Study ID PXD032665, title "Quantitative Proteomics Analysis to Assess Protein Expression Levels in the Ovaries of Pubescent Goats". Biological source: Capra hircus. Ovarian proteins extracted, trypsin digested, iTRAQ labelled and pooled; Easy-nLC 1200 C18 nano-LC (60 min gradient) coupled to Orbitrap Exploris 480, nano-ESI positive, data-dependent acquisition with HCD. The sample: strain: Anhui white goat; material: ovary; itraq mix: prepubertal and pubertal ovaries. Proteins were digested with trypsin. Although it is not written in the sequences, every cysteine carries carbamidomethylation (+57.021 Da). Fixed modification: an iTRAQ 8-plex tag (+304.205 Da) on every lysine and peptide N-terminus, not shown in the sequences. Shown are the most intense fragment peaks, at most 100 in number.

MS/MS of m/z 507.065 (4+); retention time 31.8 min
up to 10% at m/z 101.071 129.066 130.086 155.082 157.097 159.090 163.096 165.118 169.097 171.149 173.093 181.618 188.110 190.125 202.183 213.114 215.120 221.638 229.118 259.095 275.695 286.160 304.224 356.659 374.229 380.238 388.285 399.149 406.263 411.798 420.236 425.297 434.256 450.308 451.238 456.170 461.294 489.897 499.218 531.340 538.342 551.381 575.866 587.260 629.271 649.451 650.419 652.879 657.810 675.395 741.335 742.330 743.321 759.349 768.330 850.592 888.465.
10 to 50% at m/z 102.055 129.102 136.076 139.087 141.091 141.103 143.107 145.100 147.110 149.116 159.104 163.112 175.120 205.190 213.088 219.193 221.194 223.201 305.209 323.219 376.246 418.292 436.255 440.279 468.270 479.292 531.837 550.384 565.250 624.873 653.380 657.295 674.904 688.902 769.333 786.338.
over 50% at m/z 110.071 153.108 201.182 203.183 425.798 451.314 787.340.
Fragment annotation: 451.314 y1 +K | 550.384 y2 +V | 275.695 y2²⁺ | 649.451 y3 +V | 418.292 b1 +I | 850.592 b2 +K | 425.798 b2²⁺ | 531.837 b4²⁺ +PD | 624.873 b6²⁺ +AN(deam) | 653.380 b7²⁺ +G | 688.902 b8²⁺ +A | 399.149 int(PDAN(deam)) | 456.170 int(PDAN(deam)G) | 305.209 cleaved tag
Assignment: IKPDAN(deam)GAVVK 0.95
PTMs: deamidation on N6 | Molecular formula: C70[13C]21H157N22[15N]3O25 | Cleavages seen: 8 of 10 | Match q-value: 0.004 | Precursor neutral mass: 2024.231 Da | Order not fixed by the main ion series: P3-D4, A5-N6